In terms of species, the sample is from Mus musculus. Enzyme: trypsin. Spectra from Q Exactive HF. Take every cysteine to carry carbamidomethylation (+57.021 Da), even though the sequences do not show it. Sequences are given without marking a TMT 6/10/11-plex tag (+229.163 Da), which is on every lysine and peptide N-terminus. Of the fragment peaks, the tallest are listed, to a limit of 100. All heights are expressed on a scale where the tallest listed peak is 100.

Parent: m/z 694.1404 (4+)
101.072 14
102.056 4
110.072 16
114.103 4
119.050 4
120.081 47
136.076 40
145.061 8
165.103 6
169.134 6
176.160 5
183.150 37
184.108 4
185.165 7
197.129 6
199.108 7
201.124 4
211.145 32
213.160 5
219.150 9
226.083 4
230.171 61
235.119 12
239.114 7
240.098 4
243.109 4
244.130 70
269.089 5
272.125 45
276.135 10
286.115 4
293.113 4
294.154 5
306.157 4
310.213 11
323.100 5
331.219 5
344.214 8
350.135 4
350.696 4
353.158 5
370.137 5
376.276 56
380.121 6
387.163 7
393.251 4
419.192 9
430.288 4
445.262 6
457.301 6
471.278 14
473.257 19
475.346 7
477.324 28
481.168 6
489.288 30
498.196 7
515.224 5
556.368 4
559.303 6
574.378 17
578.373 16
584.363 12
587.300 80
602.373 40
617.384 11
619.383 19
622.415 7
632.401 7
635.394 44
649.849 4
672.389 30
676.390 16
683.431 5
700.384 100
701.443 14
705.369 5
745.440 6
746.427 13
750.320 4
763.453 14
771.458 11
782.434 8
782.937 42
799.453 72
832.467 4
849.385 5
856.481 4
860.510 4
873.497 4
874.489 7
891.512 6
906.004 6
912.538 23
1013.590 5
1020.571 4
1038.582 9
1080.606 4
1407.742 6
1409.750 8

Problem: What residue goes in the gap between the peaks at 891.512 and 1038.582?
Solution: A gap of 147.070 fits phenylalanine (F), residue mass 147.068.

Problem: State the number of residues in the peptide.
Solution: 21 residues in total.

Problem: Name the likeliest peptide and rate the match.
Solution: NENLVITGNNQPIVFQQGTTK (99%)

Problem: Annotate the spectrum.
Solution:
- imm(Q), 101.07
- imm(E), 102.06
- imm(F), 120.08
- int(PI-CO), 183.15
- int(LV-CO), 185.17
- int(PI), 211.15
- int(LV), 213.16
- tag ion, 230.17
- int(NQ), 243.11
- int(FQ), 276.14
- int(GNN), 286.12
- int(PIV), 310.21
- b1, 344.21
- y1, 376.28
- int(TGNN), 387.16
- a2, 445.26
- b2, 473.26
- y2, 477.32
- a3, 559.30
- y3, 578.37
- b3, 587.30
- y4-H2O, 617.38
- y4, 635.39
- a4, 672.39
- b4, 700.38
- y5-H2O, 745.44
- y5-NH3, 746.43
- y5, 763.45
- a5, 771.46
- b5-NH3, 782.43
- b5, 799.45
- y6-H2O, 873.50
- y6-NH3, 874.49
- y6, 891.51
- b6, 912.54
- b7, 1013.59
- y7-H2O, 1020.57
- y7, 1038.58

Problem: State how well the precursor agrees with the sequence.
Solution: Calculated m/z 694.1367 implies an error of +5.4 ppm.

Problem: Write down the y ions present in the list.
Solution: y1, y2, y3, y4, y5, y6 and y7.

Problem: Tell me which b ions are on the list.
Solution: b1, b2, b3, b4, b5, b6 and b7.